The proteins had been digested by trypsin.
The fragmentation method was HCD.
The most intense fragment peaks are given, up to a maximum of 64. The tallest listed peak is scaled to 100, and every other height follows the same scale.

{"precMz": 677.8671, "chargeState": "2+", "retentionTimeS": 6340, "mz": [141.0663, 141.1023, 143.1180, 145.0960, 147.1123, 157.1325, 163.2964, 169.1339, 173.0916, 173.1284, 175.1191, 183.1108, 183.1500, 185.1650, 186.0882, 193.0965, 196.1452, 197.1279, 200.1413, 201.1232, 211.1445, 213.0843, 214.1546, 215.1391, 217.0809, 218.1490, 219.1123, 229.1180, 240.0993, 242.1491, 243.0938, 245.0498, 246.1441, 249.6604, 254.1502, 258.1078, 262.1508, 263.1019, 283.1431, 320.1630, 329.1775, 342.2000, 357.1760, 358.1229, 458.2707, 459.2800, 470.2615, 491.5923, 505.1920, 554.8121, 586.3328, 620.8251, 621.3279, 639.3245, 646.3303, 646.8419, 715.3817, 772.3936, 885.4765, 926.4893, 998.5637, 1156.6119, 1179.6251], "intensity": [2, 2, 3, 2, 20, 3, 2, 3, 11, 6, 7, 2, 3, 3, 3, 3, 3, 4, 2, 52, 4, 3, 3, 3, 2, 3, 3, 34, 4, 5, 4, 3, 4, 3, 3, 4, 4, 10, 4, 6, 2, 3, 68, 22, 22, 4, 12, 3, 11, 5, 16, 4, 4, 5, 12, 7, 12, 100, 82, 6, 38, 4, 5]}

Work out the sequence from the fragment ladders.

The neutral mass of the precursor (m/z 677.8671, 2+) is 1353.720 Da.

Reading from the C-terminal end, the y series starts at water plus a proton (19.018):
y1 175.1191: +156.1013 = R
y2 262.1508: +87.0317 = S
y4 458.2707: +196.1199 = a gap that fits P + V (order open)
y5 586.3328: +128.0621 = Q
y6 715.3817: +129.0489 = E
y7 772.3936: +57.0119 = G
y8 885.4765: +113.0829 = L/I
y9 998.5637: +113.0872 = L/I
Intact peptide (MH+) less the final y ion: 356.16 = residues left unassigned

Starting from a proton (1.007), the b series reads from the N-terminus:
b2 229.1180: +228.1107 = a gap that fits D + L/I, or E + V, or M + P (order open)
b3 357.1760: +128.0580 = Q
b4 470.2615: +113.0855 = L/I

What the steps support is {228.1107}QLLGEQ{196.1199}SR; they leave the rest open. Leu and Ile weigh the same, so both are written L.

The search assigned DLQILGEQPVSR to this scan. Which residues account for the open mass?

Gap 228.1107 -> DL (228.111)
Gap 196.1199 -> PV (196.121)
The whole peptide comes to 1353.725 Da, against 1353.720 measured.

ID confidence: secure
Peak labels: internal-PV-CO (169.1339) | y(1) (175.1191) | internal-PV (197.1279) | a(2) (201.1232) | internal-LQ-CO (214.1546) | b(2) (229.1180) | internal-EQ-H2O (240.0993) | internal-LQ (242.1491) | internal-EQ (258.1078) | y(2) (262.1508) | a(3) (329.1775) | b(3) (357.1760) | y(4) (458.2707) | b(4) (470.2615) | y(10)-H2O 2+ (554.8121) | y(5) (586.3328) | y(6) (715.3817) | y(7) (772.3936) | y(8) (885.4765) | y(9) (998.5637)